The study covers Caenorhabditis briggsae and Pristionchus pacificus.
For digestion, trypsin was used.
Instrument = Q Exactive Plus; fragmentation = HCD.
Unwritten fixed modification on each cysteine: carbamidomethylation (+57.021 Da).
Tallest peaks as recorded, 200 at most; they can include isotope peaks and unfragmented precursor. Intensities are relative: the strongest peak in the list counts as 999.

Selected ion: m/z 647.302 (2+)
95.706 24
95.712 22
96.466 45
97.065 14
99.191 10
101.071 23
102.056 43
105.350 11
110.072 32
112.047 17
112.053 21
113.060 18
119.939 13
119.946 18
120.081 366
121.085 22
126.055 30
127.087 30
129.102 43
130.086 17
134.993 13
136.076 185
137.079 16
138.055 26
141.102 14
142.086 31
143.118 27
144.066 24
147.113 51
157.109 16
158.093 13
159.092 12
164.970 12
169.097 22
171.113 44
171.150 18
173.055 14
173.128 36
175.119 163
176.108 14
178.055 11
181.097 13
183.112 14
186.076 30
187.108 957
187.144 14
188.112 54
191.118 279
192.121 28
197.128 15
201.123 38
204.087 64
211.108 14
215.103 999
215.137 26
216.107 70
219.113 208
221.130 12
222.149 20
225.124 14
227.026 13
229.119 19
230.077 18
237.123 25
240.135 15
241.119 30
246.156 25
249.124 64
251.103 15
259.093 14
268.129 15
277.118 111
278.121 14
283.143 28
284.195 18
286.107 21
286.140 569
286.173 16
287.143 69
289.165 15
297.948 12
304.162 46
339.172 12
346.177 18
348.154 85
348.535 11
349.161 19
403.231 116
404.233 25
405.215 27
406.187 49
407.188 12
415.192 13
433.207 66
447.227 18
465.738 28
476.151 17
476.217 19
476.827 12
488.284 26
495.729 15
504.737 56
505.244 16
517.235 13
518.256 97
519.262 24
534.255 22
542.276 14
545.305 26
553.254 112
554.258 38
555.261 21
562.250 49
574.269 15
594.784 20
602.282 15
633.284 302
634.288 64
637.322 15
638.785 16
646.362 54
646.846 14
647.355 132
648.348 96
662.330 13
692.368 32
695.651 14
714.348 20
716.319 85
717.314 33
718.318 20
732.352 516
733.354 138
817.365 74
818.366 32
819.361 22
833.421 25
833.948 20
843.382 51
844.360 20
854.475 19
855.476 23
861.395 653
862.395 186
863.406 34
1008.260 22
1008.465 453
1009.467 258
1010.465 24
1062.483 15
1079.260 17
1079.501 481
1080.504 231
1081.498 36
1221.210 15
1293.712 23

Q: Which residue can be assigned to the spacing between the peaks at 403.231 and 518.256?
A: Gap: 115.025 | Match: aspartate (D) | Residue mass: 115.027

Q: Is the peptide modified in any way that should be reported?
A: No, none.

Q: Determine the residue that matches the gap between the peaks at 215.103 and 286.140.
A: Gap 71.037: alanine (A), residue mass 71.037.

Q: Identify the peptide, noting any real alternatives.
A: DVAFEVDDVER [99%]

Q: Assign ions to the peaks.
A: 175.119 y1, 304.162 y2, 403.231 y3, 518.256 y4, 633.284 y5, 732.352 y6, 861.395 y7, 1008.465 y8, 504.737 y8(2+), 1079.501 y9, 215.103 b2, 286.140 b3, 433.207 b4, 562.250 b5, 157.109 y1-H2O, 158.093 y1-NH3, 714.348 y6-H2O, 843.382 y7-H2O, 495.729 y8-H2O(2+), 1062.483 y9-NH3, 268.129 b3-H2O, 187.108 a2, 405.215 a4, 534.255 a5, 638.785 parent-NH3(2+), 143.118 int VA-CO, 171.113 int VA, 191.118 int AF-CO, 201.123 int EV-CO, 211.108 int EV-H2O, 219.113 int AF, 229.119 int EV, 249.124 int FE-CO, 277.118 int FE, 348.154 int AFE, 447.227 int VAFE, 102.056 imm(E), 120.081 imm(F), 121.085 imm(F) M+1, 188.112 a2 M+1, 192.121 int AF-CO M+1, 216.107 b2 M+1, 278.121 int FE M+1, 287.143 b3 M+1, 404.233 y3 M+1, 519.262 y4 M+1, 634.288 y5 M+1, 733.354 y6 M+1, 862.395 y7 M+1, 863.406 y7 M+2, 1009.467 y8 M+1, 1010.465 y8 M+2, 1080.504 y9 M+1, 1081.498 y9 M+2

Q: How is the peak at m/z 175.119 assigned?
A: The m/z 175.119 peak is y1, meaning the last residue (R), charge 1+.

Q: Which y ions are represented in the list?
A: y1, y2, y3, y4, y5, y6, y7, y8 and y9.

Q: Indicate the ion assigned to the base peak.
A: m/z 215.103 corresponds to b2, i.e. the first 2 residues (DV), charge 1+.